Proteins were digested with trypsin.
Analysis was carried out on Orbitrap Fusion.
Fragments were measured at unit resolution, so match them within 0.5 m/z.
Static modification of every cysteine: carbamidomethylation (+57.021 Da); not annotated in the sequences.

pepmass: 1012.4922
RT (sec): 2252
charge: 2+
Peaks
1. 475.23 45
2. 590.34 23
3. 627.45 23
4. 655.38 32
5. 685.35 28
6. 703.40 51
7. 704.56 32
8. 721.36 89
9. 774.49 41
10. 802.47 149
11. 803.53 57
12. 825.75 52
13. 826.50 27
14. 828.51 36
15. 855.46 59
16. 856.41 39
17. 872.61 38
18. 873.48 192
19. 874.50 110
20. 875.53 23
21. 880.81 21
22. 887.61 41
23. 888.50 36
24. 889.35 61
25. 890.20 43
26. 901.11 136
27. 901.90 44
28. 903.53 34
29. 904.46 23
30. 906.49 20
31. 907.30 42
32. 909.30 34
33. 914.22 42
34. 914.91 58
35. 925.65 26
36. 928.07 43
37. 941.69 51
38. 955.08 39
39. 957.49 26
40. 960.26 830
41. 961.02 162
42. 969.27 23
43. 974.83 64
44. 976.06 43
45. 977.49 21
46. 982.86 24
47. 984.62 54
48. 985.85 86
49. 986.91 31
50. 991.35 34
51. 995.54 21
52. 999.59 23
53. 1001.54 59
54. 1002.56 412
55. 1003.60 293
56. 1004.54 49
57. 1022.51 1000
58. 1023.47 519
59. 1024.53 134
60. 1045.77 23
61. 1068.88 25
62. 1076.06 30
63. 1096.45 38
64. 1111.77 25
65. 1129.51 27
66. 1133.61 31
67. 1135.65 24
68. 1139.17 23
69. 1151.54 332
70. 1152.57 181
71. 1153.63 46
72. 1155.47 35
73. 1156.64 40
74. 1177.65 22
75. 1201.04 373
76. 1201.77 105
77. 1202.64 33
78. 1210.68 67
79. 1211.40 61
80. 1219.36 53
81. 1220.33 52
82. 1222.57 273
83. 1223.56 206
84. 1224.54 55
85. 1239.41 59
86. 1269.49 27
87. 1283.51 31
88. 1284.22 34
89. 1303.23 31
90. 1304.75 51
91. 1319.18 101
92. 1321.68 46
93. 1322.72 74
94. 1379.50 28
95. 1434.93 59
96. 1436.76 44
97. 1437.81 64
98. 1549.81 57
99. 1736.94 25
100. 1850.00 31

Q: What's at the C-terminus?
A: Arginine [R].

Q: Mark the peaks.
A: y5 (590.34) | b6-H2O (685.35) | b6 (703.40) | y6 (721.36) | a7 (774.49) | b7 (802.47) | b7+i (803.53) | b8-H2O (855.46) | b8-H2O+i (856.41) | b8 (873.48) | b8+i (874.50) | y16^2 (906.49) | b9-H2O (984.62) | b9 (1002.56) | y9 (1022.51) | y9+i (1023.47) | y10-H2O (1133.61) | y10 (1151.54) | y10+i (1152.57) | b11 (1156.64) | y11 (1222.57) | y11+i (1223.56) | y12 (1321.68) | y13 (1436.76) | b17 (1850.00)

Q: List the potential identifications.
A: VLFDLDVAEPGFMDSVNR
Confidence: 99%

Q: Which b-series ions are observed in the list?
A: b6, b7, b8, b9, b11 and b17.

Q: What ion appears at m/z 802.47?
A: m/z 802.47 is due to b7, that is, the first 7 residues (VLFDLDV), charge 1+.